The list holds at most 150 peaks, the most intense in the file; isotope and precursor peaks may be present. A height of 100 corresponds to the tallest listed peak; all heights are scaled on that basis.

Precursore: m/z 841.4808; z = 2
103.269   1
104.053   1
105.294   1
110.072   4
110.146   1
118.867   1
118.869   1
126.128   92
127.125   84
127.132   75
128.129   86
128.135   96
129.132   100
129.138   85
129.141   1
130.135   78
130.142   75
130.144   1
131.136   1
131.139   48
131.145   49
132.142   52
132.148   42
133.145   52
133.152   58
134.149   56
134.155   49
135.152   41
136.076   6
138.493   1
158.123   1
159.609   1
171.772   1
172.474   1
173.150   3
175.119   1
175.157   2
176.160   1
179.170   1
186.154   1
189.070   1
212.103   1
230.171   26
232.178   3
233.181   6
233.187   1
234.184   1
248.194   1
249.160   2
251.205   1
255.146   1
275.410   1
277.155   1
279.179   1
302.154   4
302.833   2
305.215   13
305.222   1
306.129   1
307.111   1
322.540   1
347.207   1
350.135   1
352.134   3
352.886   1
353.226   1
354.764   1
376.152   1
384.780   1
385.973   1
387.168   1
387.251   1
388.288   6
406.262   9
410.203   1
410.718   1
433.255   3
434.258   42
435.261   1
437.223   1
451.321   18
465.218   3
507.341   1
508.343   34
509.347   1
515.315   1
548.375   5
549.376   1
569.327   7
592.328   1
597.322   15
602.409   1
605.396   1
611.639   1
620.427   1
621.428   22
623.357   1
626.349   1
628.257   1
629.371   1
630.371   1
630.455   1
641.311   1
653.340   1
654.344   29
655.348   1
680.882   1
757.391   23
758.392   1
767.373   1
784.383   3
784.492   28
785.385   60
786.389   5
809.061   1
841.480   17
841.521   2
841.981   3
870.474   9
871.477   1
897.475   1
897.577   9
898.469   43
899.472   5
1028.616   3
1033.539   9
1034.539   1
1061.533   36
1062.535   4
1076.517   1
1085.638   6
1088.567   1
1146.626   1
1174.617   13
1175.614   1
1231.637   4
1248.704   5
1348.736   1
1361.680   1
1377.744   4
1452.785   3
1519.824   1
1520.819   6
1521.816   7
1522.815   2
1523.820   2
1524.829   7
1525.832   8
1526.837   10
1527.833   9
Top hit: (+304.21)-EYGMIYLGK(+304.21)
How sure: 99%
Modifications: a TMTpro tag on the N-terminus and a TMTpro tag on K9 | Molecular formula: C66[13C]14H126N12[15N]4O20S | Error: +3.8 ppm | Share of listed intensity explained: 91% | Backbone bonds with an ion: 8 of 8 | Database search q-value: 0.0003 | Protein: Staphylococcal nuclease domain-containing protein 1 (Snd1, Q78PY7) | Organism: Mus musculus | Measured neutral mass: 1680.947 Da | Stretches of unproven order: none
Fragment annotation: [(451.32, "y1"), (508.34, "y2"), (621.43, "y3"), (784.49, "y4"), (897.58, "y5"), (1028.62, "y6"), (1085.64, "y7"), (1248.70, "y8"), (434.26, "b1"), (597.32, "b2"), (654.34, "b3"), (785.39, "b4"), (898.47, "b5"), (1061.53, "b6"), (1174.62, "b7"), (1231.64, "b8"), (767.37, "b4-H2O"), (406.26, "a1"), (569.33, "a2"), (626.35, "a3"), (757.39, "a4"), (870.47, "a5"), (1033.54, "a6"), (1146.63, "a7"), (841.48, "p 2+"), (189.07, "int. GM"), (249.16, "int. IY-CO"), (277.16, "int. IY"), (302.15, "int. GMI"), (352.13, "int. YGM"), (465.22, "int. YGMI"), (104.05, "Imm-M"), (136.08, "Imm-Y"), (305.22, "cleaved tag"), (126.13, "tag reporter"), (127.13, "tag reporter"), (127.13, "tag reporter"), (128.13, "tag reporter"), (128.14, "tag reporter"), (129.13, "tag reporter"), (129.14, "tag reporter"), (129.14, "tag reporter"), (130.14, "tag reporter"), (130.14, "tag reporter"), (130.14, "tag reporter"), (131.14, "tag reporter"), (131.14, "tag reporter"), (131.15, "tag reporter"), (132.14, "tag reporter"), (132.15, "tag reporter"), (133.15, "tag reporter"), (133.15, "tag reporter"), (134.15, "tag reporter"), (134.16, "tag reporter"), (135.15, "tag reporter"), (435.26, "b1 isotope"), (509.35, "y2 isotope"), (655.35, "b3 isotope"), (758.39, "a4 isotope"), (786.39, "b4 isotope"), (841.98, "p 2+ isotope"), (871.48, "a5 isotope"), (899.47, "b5 isotope"), (1034.54, "a6 isotope"), (1062.54, "b6 isotope"), (1175.61, "b7 isotope")]

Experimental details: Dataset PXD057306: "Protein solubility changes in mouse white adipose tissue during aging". The sample was obtained from Mus musculus. Recorded for this sample: run type: fraction series; material: white adipose tissue; fraction: basic pH reverse phase fraction 40. Protease for the digest: trypsin. Instrument: Q Exactive HF; fragmentation: HCD.